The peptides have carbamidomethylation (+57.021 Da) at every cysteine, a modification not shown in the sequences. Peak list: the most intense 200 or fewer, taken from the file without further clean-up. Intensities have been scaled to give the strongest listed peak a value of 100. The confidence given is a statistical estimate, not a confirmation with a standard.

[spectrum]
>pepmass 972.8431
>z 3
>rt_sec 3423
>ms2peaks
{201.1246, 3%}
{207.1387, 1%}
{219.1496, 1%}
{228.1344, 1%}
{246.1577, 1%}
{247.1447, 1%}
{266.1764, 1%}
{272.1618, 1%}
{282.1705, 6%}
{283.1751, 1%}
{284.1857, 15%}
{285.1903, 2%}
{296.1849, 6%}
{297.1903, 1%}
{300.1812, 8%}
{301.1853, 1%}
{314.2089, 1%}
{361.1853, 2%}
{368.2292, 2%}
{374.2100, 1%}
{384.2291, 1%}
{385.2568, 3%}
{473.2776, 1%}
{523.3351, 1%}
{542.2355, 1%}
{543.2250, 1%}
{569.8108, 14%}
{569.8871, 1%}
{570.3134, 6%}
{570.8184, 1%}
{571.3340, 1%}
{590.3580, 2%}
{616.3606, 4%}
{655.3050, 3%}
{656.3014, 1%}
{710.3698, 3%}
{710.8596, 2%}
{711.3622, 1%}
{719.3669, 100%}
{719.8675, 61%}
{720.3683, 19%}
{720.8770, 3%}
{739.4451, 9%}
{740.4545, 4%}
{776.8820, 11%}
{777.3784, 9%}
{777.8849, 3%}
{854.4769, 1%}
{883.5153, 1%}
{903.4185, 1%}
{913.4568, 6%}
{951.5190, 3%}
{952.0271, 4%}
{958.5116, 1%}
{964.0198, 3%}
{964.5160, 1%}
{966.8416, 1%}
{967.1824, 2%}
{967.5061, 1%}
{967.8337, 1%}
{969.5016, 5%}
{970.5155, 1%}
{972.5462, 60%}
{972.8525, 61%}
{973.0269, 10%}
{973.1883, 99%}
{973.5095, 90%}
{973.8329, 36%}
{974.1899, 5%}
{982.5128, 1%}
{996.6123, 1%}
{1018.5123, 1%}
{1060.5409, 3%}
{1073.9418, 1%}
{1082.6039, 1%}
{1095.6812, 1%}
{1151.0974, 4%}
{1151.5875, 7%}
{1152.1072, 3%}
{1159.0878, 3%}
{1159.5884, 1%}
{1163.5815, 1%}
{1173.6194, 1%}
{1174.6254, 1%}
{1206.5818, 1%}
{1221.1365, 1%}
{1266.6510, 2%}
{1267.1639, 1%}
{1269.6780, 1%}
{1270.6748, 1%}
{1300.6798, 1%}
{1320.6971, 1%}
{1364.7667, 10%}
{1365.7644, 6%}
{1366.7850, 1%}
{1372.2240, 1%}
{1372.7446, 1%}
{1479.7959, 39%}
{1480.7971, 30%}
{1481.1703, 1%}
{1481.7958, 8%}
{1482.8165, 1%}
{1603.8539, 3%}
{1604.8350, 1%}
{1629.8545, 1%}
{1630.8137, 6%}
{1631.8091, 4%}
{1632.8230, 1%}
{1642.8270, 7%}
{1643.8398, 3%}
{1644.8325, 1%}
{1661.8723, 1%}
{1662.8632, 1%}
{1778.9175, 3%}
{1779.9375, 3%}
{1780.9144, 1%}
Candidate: VFNVRPGLIVGPDDPSDRFTYWPLR
Probability correct: 90%
Modifications: none
Calculated monoisotopic mass: 2915.5082 Da
Explained intensity: 40%
Cleavages seen: 12 of 24
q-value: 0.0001
Observed mass: 2915.507 Da
Residues the ladder does not order: V1-F2, V4-R5, P6-L8, G11-D13, P15-D17, F19-Y21, P23-R25
Fragment ions: 219.1496 [a2], 247.1447 [b2], 361.1853 [b3], 368.2292 [y3-NH3], 385.2568 [y3], 569.8108 [y8^2], 570.3134 [y8^2 M+1], 570.8184 [y8^2 M+2], 571.3340 [y4], 616.3606 [b5], 710.3698 [y11-H2O^2], 710.8596 [y11-NH3^2], 711.3622 [y11-NH3^2 M+1], 719.3669 [y11^2], 719.8675 [y11^2 M+1], 720.3683 [y11^2 M+2], 776.8820 [y12^2], 777.3784 [y12^2 M+1], 777.8849 [y12^2 M+2], 883.5153 [b8], 966.8416 [prec-H2O^3], 967.1824 [prec-NH3^3], 982.5128 [y7], 996.6123 [b9], 1095.6812 [b10], 1151.0974 [y20^2], 1173.6194 [b21^2], 1266.6510 [b22^2], 1269.6780 [y22-H2O^2], 1364.7667 [b13], 1365.7644 [b13 M+1], 1479.7959 [b14], 1480.7971 [b14 M+1], 1481.7958 [b14 M+2], 1778.9175 [b17]

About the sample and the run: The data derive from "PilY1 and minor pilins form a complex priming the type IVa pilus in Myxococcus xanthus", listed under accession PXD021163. The origin of the sample is Myxococcus xanthus DK 1622. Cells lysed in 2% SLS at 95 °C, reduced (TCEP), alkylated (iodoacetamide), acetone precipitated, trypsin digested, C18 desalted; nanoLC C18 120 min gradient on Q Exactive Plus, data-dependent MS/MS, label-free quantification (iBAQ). Sample details: strain: DK1622 derivative. Digestion protease: trypsin.